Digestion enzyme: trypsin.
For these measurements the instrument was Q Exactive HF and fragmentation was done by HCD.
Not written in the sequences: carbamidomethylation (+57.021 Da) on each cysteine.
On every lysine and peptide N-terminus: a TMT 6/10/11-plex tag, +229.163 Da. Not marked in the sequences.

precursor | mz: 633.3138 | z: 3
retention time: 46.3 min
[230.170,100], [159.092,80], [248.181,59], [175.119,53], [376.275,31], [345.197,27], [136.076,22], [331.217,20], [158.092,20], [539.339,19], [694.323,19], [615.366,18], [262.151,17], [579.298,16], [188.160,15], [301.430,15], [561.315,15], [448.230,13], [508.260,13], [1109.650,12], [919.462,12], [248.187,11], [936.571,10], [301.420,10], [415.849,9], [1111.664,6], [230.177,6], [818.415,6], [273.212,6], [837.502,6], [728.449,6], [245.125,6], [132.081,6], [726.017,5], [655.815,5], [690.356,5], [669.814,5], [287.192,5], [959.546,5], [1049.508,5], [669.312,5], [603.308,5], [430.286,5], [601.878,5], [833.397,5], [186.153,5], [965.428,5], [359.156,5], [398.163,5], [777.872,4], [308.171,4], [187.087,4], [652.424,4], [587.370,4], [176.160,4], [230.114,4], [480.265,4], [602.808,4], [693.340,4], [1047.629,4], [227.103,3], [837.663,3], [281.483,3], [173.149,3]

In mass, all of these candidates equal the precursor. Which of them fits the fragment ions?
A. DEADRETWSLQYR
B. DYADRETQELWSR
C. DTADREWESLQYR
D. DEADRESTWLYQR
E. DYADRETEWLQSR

DYADRETQELWSR, option B. Count of matched b and y ions: 2 for A, 13 for B, 2 for C, 2 for D and 9 for E.

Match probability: 99%
Assignments: 175.119 y1 +R | 262.151 y2 +S | 448.230 y3 +W | 561.315 y4 +L | 690.356 y5 +E | 818.415 y6 +Q | 919.462 y7 +T | 602.808 y9^2 +RE | 345.197 b1 +D | 508.260 b2 +Y | 579.298 b3 +A | 694.323 b4 +D | 669.312 b9^2 | 158.092 y1-NH3 | 245.125 y2-NH3 | 833.397 b5-NH3 | 480.265 a2 | 230.114 internal TQ | 359.156 internal ETQ | 136.076 Y immonium | 159.092 W immonium | 230.170 tag ion | 603.308 y9^2 13C | 669.814 b9^2 13C